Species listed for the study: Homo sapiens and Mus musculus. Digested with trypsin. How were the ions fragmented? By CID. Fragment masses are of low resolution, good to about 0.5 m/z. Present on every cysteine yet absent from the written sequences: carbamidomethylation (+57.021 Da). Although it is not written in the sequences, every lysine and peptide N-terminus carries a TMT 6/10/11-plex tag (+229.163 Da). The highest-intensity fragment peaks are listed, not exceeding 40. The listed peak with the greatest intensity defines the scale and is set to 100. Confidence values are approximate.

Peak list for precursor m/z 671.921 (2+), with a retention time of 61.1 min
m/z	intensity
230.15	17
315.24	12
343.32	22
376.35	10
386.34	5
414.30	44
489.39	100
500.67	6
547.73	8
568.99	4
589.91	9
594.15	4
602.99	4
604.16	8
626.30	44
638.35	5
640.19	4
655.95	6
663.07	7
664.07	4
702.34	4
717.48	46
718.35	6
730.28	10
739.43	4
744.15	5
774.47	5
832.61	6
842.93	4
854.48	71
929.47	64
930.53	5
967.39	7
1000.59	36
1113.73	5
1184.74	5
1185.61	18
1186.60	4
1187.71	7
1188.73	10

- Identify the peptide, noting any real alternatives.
  1) IAPDLDLK, 99%

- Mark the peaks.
  - 489.39: y2
- 854.48: b6
- 929.47: y6
- 717.48: y4
- 626.30: b4
- 414.30: b2
- 1000.59: y7
- 343.32: b1
- 315.24: a1
- 376.35: y1
- 663.07: parent-H2O^2
- 967.39: b7
- 718.35: y4 M+1
- 832.61: y5
- 386.34: a2
- 930.53: y6 M+1
- 739.43: b5